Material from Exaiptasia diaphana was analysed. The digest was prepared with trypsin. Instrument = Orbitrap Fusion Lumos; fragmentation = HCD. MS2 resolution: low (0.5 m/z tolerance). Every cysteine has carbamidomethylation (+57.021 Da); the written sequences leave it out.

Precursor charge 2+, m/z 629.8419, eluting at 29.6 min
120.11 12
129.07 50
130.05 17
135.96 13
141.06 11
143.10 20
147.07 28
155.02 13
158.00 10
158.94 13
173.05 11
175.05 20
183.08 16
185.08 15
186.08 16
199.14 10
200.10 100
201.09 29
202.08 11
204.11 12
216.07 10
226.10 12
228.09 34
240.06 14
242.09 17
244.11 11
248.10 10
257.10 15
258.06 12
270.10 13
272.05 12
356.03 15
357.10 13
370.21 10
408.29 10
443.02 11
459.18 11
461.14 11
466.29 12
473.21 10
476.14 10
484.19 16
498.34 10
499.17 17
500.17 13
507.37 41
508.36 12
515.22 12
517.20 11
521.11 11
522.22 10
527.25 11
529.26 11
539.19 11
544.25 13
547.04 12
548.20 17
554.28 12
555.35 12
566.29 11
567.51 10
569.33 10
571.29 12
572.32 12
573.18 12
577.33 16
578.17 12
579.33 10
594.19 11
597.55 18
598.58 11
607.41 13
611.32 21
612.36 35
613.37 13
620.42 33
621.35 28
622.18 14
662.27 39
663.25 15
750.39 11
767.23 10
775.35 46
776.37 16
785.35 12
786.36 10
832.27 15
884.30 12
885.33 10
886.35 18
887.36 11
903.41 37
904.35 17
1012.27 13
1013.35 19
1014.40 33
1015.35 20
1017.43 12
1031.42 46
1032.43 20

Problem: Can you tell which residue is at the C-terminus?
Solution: Lysine, written K.

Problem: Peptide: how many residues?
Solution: Length: 11 residues.

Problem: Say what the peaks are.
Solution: y1 (147.07), y2 (248.10), y4 (461.14), y5 (548.20), y6 (662.27), y7 (775.35), y8 (903.41), y9 (1031.42), b2 (228.09), b4 (484.19), y1-H2O (129.07), y9-H2O^2 (507.37), a2 (200.10), parent-H2O^2 (620.42), y6 13C (663.25), y7 13C (776.37), y8 13C (904.35), y9 13C (1032.43)

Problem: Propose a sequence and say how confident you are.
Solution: NIQQINSNVTK, firm

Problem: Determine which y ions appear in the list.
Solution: y1, y2, y4, y5, y6, y7, y8 and y9.

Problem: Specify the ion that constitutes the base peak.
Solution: m/z 200.10: a2, the first 2 residues (NI), charge 1+, minus CO.

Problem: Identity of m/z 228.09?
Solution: The ion at m/z 228.09 is b2, corresponding to the first 2 residues (NI), charge 1+.

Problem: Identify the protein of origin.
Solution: t-SNARE coiled-coil homology domain-containing protein (A0A913XEF1), residues 29 to 39.